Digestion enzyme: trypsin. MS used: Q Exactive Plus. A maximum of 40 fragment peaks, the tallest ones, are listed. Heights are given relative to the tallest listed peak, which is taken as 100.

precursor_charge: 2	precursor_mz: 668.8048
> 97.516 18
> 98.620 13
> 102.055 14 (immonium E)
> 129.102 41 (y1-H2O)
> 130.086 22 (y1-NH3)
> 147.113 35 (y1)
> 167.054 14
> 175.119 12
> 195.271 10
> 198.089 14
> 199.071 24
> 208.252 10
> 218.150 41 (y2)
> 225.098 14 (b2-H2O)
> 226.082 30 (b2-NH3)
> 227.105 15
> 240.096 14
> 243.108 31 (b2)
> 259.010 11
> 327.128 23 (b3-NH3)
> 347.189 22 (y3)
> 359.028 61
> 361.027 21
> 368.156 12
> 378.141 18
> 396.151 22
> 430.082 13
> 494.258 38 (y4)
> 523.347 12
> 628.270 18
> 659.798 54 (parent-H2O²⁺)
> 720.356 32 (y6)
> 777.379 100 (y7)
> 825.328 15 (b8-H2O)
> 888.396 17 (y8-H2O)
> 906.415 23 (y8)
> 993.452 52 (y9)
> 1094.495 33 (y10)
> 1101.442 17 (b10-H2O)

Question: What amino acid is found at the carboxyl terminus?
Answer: Lysine (K).

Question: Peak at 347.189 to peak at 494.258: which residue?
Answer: Taking the difference yields 147.069, in agreement with phenylalanine (F), residue mass 147.068.

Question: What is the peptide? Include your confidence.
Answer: QNTSEGPEFEAK [0.99]

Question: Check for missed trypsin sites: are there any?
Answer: Zero.

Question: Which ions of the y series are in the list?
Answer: y1, y2, y3, y4, y6, y7, y8, y9 and y10.

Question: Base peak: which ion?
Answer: m/z 777.379 corresponds to y7, i.e. the last 7 residues (GPEFEAK), charge 1+.

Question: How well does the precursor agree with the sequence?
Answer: Taking 668.8044 as the calculated m/z, the error equals +0.6 ppm.